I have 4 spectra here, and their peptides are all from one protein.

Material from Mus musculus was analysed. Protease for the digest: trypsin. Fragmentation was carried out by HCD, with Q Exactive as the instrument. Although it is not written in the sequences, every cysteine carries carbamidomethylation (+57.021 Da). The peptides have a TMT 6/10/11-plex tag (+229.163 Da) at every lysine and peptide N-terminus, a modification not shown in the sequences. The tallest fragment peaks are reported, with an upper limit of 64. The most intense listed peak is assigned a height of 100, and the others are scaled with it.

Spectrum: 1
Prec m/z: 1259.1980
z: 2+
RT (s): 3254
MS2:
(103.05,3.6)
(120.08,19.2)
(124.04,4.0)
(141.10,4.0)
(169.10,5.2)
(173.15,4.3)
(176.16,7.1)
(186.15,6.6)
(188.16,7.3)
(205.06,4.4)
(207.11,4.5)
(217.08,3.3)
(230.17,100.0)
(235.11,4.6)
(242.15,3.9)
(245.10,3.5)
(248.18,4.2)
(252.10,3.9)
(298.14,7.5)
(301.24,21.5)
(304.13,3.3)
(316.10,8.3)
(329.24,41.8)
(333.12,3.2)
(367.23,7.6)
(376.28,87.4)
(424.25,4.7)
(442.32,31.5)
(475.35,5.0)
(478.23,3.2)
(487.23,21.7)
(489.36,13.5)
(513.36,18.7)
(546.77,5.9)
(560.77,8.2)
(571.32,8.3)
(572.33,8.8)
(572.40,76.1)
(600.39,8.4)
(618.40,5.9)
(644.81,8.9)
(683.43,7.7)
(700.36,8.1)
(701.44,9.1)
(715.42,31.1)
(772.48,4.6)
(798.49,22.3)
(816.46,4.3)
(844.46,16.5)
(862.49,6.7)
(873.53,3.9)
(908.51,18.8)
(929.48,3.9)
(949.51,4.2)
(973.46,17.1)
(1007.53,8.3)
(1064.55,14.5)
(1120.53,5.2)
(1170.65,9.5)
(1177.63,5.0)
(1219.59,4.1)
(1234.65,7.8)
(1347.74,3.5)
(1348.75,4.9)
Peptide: VLASN[Deamidated]EYGIGLPAETAEPVK
Est. probability: 0.99
Fragment annotation:
  141.10 PA-CO internal
  169.10 PA internal
  230.17 tag ion
  298.14 PAE internal
  301.24 a(1)
  329.24 b(1)
  376.28 y(1)
  442.32 b(2)
  475.35 y(2)
  513.36 b(3)
  572.40 y(3)
  600.39 b(4)
  683.43 y(4)-H2O
  701.44 y(4)
  715.42 b(5)
  772.48 y(5)
  816.46 a(6)
  844.46 b(6)
  873.53 y(6)
  1007.53 b(7)
  1064.55 b(8)
  1170.65 y(9)
  1177.63 b(9)
  1234.65 b(10)
  1347.74 b(11)
  1348.75 b(11) iso1

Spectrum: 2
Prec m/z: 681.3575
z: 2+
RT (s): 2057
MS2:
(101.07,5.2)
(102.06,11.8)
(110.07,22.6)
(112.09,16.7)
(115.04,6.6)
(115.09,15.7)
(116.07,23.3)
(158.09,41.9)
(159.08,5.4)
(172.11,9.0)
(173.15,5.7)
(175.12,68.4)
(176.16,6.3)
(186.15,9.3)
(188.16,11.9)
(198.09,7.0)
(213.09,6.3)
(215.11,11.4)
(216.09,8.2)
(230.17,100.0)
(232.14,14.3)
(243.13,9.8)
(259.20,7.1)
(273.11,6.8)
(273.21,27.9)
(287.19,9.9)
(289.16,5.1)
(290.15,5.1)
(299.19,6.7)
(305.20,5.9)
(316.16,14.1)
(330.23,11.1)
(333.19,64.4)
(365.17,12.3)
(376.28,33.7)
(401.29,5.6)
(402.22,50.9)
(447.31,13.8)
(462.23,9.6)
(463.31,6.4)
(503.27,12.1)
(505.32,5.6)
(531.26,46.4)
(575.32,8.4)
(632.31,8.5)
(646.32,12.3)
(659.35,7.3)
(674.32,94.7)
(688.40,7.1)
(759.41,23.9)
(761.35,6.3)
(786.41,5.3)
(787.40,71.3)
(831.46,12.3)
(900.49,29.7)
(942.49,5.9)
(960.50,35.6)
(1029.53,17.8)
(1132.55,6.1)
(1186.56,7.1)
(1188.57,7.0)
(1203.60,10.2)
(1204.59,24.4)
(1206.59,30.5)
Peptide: GDEE[Methyl]IIETGR
Est. probability: 0.90
Fragment annotation:
  102.06 E immonium
  112.09 R-NH3 immonium
  158.09 y(1)-NH3
  159.08 TG internal
  175.12 y(1)
  215.11 y(2)-NH3
  230.17 tag ion
  232.14 y(2)
  243.13 IE internal
  259.20 a(1)
  273.11 EE[Methyl] internal
  287.19 b(1)
  316.16 y(3)-NH3
  333.19 y(3)
  402.22 b(2)
  462.23 y(4)
  503.27 a(3)
  531.26 b(3)
  575.32 y(5)
  646.32 a(4)
  674.32 b(4)
  688.40 y(6)
  759.41 a(5)
  787.40 b(5)
  831.46 y(7)
  900.49 b(6)
  942.49 y(8)-H2O
  960.50 y(8)
  1029.53 b(7)

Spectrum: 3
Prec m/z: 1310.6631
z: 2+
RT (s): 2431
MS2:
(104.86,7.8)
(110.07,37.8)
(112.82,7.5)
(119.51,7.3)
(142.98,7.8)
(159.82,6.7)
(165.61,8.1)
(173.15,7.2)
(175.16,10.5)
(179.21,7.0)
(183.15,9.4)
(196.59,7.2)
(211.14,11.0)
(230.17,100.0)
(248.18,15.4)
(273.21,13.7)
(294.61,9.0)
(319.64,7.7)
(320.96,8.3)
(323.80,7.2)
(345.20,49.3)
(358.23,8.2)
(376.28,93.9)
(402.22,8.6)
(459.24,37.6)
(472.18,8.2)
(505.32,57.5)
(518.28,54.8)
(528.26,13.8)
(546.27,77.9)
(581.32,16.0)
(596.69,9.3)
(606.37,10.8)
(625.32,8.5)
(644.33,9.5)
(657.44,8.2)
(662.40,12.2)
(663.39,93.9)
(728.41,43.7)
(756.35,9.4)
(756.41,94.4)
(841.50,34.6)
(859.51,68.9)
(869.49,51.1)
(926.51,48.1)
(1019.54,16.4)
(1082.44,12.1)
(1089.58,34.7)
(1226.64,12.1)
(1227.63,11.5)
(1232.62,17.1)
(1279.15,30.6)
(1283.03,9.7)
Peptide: N[Deamidated]GGSPIIGYHVEM[Oxidation]CPVGTEK
Est. probability: 0.99
Fragment annotation:
  110.07 H immonium
  183.15 PI-CO internal
  211.14 PI internal
  230.17 tag ion
  345.20 b(1)
  376.28 y(1)
  402.22 b(2)
  459.24 b(3)
  505.32 y(2)
  518.28 a(4)
  528.26 b(4)-H2O
  546.27 b(4)
  606.37 y(3)
  625.32 b(5)-H2O
  663.39 y(4)
  728.41 a(6)
  756.41 b(6)
  841.50 y(6)-H2O
  859.51 y(6)
  869.49 b(7)
  926.51 b(8)
  1019.54 y(7)
  1089.58 b(9)
  1226.64 b(10)

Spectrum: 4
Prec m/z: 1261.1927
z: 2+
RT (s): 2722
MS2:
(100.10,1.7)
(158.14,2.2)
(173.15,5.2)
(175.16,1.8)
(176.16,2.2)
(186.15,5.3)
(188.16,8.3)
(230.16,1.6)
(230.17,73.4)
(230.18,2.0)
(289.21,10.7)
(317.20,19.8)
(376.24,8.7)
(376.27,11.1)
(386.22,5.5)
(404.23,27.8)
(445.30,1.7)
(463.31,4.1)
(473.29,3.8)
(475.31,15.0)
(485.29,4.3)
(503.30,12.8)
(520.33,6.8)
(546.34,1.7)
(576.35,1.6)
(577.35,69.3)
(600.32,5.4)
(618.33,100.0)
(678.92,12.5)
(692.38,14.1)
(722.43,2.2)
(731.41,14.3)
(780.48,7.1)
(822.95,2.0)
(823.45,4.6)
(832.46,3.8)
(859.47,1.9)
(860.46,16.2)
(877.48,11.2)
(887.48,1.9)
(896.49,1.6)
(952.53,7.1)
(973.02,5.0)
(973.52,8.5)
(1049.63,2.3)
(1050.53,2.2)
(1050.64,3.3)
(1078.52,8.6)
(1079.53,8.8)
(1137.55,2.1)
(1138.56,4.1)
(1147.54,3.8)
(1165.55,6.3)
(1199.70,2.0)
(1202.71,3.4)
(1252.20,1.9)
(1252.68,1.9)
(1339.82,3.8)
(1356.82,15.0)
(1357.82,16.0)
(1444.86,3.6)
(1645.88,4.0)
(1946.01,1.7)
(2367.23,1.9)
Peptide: SSVDLEW[Dioxidation]SPPLKDGGSK
Est. probability: 0.90
Fragment annotation:
  230.17 tag ion
  289.21 a(1)
  317.20 b(1)
  376.24 a(2)
  376.27 y(1)
  386.22 b(2)-H2O
  404.23 b(2)
  445.30 y(2)-H2O
  463.31 y(2)
  473.29 KD internal
  475.31 a(3)
  485.29 b(3)-H2O
  503.30 b(3)
  520.33 y(3)
  577.35 y(4)
  600.32 b(4)-H2O
  618.33 b(4)
  678.92 y(9)²⁺
  692.38 y(5)
  722.43 y(10)²⁺
  731.41 b(5)
  780.48 PPLKD internal
  822.95 y(11)-NH3²⁺
  832.46 a(6)
  860.46 b(6)
  887.48 y(12)-NH3²⁺
  952.53 y(13)²⁺
  973.02 b(13)²⁺
  973.52 b(13)²⁺ iso1
  1049.63 y(6)
  1050.53 a(7)
  1078.52 b(7)
  1079.53 b(7) iso1
  1137.55 a(8)
  1147.54 b(8)-H2O
  1165.55 b(8)
  1252.68 parent-NH3²⁺
  1356.82 y(9)
  1357.82 y(9) iso1

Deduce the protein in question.
Titin (Ttn, A2ASS6).